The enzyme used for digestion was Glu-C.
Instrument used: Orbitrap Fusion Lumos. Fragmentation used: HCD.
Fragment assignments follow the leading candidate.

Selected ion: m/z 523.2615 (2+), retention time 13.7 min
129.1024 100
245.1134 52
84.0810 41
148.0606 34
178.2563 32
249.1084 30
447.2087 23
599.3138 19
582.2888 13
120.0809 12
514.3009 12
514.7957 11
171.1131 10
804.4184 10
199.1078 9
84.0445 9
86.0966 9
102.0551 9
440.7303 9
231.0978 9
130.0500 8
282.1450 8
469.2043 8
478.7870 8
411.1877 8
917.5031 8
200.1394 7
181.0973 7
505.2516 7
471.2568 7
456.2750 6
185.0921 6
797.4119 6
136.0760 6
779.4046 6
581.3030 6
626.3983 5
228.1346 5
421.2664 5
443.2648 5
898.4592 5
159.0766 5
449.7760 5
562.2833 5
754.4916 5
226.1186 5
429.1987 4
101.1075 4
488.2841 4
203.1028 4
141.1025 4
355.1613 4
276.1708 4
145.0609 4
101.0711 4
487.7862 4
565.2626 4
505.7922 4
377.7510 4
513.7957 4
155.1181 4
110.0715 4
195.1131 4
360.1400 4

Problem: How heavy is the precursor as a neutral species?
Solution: 1044.508 Da, i.e. (m/z − 1.00728) × 2.

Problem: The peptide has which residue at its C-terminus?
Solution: The residue is glutamate (E).

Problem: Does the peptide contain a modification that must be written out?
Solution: No.

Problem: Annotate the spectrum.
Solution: y1+ +E 148.0606, y2+ +T 249.1084, y4+ +PT 447.2087, b4+ 471.2568, b5+ +Q 599.3138, b7+ +PT 797.4119, b8+ +T 898.4592, y1-H2O+ 130.0500, y2-H2O+ 231.0978, y4-H2O+ 429.1987, b2-H2O+ 226.1186, b5-H2O+ 581.3030, b5-NH3+ 582.2888, b7-H2O+ 779.4046, b8-H2O++ 440.7303, a1+ 101.1075, a4+ 443.2648, imm E-H2O 84.0445, imm K-NH3 84.0810, imm L/I 86.0966, imm Q 101.0711, imm E 102.0551

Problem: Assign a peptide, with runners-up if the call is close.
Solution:
  KDNIQPTTE: very high, 99%

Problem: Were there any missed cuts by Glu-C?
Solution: It has none.

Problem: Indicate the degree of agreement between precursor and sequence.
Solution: Calculated m/z 523.2617 implies an error of -0.3 ppm.